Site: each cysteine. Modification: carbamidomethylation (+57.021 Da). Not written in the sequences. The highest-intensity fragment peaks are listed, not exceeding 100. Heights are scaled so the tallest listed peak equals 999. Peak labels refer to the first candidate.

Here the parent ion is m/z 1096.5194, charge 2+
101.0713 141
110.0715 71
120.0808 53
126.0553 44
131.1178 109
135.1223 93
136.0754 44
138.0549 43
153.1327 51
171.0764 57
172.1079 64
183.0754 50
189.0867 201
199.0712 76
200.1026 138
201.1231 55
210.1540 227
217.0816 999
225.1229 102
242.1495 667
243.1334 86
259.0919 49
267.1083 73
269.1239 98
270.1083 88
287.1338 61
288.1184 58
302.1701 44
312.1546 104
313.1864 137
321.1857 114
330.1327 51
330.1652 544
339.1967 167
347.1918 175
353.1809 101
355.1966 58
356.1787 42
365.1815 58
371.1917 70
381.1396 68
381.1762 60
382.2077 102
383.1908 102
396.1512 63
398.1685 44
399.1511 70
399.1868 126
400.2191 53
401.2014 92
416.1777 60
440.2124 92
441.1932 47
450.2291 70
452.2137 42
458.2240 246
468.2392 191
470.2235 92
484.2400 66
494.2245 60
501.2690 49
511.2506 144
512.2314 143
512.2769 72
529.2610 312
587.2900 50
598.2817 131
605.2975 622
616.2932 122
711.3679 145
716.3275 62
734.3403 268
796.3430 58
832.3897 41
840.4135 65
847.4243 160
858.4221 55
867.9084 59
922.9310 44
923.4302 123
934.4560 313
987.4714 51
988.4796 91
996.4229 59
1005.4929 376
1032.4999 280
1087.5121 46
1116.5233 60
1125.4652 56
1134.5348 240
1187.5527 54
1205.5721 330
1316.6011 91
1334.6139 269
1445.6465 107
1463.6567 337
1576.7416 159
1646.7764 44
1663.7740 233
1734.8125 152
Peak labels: 153.13 y1 | 210.15 y2 | 339.20 y3 | 468.24 y4 | 605.30 y5 | 734.34 y6 | 847.42 y7 | 934.46 y8 | 1005.49 y9 | 1134.53 y10 | 1205.57 y11 | 1334.61 y12 | 1463.66 y13 | 1576.74 y14 | 1663.77 y15 | 832.39 y15(2+) | 1734.81 y16 | 867.91 y16(2+) | 988.48 y18(2+) | 217.08 b2 | 330.17 b3 | 458.22 b4 | 529.26 b5 | 616.29 b6 | 858.42 b8 | 135.12 y1-H2O | 321.19 y3-H2O | 450.23 y4-H2O | 587.29 y5-H2O | 716.33 y6-H2O | 1116.52 y10-H2O | 1316.60 y12-H2O | 1445.65 y13-H2O | 922.93 y17-H2O(2+) | 923.43 y17-NH3(2+) | 199.07 b2-H2O | 312.15 b3-H2O | 440.21 b4-H2O | 441.19 b4-NH3 | 511.25 b5-H2O | 512.23 b5-NH3 | 598.28 b6-H2O | 711.37 b7-H2O | 840.41 b8-H2O | 189.09 a2 | 302.17 a3 | 501.27 a5 | 1087.51 precursor-H2O(2+) | 172.11 internal QA-CO | 200.10 internal QA | 201.12 internal SL | 225.12 internal EL-H2O | 242.15 internal LQ | 243.13 internal EL | 259.09 internal EE | 267.11 internal EH | 269.12 internal QAS-H2O | 270.11 internal EAS-H2O | 287.13 internal QAS | 288.12 internal EAS | 313.19 internal LQA | 353.18 internal ELQ-H2O | 371.19 internal ELQ | 396.15 internal EHE | 400.22 internal LQAS | 401.20 internal ASLE | 101.07 imm Q | 110.07 imm H
Proposed peptide: SELQASLEEAEASLEHEEGK(+6.02)
Chance of being right: 99%
Other possibilities: none
PTMs: a heavy SILAC label on K20; Chemical formula: C84[13C]6H144N24O39; Mass error: +0.9 ppm; Bonds covered: 18 of 19; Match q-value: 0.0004; Source protein: Myosin-4 (Myh4, Q5SX39); Observed mass: 2191.024 Da; Residues whose order the peaks leave open: S1-E2

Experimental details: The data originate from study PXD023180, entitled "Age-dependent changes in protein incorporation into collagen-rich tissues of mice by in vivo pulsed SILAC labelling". Taxon: Mus musculus. Sample details: treatment: pulsed SILAC heavy lysine diet. Protease used: trypsin. The experiment used HCD for fragmentation.